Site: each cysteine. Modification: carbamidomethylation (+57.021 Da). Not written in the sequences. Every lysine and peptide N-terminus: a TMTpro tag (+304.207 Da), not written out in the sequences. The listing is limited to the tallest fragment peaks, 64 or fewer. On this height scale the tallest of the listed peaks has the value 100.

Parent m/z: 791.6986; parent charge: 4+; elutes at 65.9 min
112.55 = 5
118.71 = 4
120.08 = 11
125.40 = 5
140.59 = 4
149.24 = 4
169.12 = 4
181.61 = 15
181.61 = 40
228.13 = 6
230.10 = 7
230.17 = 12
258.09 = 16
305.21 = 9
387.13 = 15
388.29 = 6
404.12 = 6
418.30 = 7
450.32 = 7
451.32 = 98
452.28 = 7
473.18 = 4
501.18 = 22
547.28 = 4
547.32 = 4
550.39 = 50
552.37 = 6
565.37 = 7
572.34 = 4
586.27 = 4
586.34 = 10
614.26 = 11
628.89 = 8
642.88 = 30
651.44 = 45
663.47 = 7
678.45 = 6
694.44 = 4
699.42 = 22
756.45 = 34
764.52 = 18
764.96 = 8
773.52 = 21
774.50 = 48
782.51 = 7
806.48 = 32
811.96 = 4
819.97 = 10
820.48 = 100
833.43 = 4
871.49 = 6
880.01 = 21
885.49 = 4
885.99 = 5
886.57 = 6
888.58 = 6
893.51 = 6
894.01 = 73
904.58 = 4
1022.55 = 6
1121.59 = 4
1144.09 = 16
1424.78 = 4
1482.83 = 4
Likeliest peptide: LSQERPGVLLNQFPCENLLTVK, probability 99%
Modified residues: only the fixed ones
Formula: C129[13C]14H237N33[15N]4O40S
Precursor error: -2.1 ppm
Explained intensity: 63%
Bond coverage: 13 of 21
Protein: Tubulin--tyrosine ligase-like protein 12 (TTLL12, Q14166)
Residues: 347-368
Protein's organism: Homo sapiens
Residues whose order the peaks leave open: S2-V8, P14-C15, E16-N17
Assigned peaks:
immonium F	120.08
LN internal	228.13
PC-28 internal	230.10
PC internal	258.09
tag ion	305.21
PCE internal	387.13
CEN internal	404.12
b(1)	418.30
y(1)	451.32
PCEN internal	501.18
y(2)	550.39
b(8)(2+)	586.34
PCENL internal	614.26
b(9)(2+)	642.88
y(3)	651.44
b(10)(2+)	699.42
b(11)(2+)	756.45
y(4)	764.52
b(12)-17(2+)	811.96
b(12)(2+)	820.48
b(13)-17(2+)	885.49
b(13)-17(2+) isotope	885.99
b(13)(2+)	894.01
b(15)(2+)	1022.55
b(17)(2+)	1144.09

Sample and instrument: The sample was prepared from Homo sapiens. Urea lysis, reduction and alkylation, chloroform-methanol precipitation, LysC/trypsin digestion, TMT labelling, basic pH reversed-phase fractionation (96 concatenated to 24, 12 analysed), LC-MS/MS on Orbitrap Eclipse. Conditions of this sample: material: Merkel cell carcinoma cells. Enzymatic digestion was performed using trypsin. The spectra come from Orbitrap Eclipse, and fragmentation was by HCD.